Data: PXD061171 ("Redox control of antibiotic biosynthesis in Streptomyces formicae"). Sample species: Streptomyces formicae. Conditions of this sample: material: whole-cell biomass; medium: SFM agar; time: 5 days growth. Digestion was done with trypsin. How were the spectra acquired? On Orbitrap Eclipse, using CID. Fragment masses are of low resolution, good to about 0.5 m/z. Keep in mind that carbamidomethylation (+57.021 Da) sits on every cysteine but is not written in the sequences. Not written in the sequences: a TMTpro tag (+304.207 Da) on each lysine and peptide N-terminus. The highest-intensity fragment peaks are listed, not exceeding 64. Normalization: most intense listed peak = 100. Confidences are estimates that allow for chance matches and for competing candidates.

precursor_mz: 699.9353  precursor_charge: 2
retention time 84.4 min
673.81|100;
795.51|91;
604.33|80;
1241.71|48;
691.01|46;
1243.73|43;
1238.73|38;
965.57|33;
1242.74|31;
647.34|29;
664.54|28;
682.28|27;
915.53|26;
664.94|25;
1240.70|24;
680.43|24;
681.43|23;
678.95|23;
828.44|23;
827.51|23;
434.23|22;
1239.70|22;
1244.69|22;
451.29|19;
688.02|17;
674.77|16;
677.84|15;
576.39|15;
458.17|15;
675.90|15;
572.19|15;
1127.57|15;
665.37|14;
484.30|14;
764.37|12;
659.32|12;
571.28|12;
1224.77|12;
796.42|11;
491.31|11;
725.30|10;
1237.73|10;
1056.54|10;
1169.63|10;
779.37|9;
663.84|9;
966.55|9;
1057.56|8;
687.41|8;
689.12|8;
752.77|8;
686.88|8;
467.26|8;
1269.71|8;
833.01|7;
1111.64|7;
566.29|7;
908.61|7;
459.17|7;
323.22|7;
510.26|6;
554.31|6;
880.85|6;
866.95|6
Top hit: EGIPTLPVLR (0.99)
Theoretical neutral mass: 1397.8567 Da
Precursor error: -0.5 ppm
Matched intensity: 33%
Stretches of unproven order: P4-L6, P7-V8
Ions assigned:
y7 795.51
b3 604.33
precursor-H2O++ 691.01
y9 965.57
b6 915.53
y6-H2O 680.43
b1 434.23
a3 576.39
y4 484.30
b9 1224.77
y7 M+1 796.42
b2 491.31
y9 M+1 966.55
y4-NH3 467.26
b8 1111.64
y8 908.61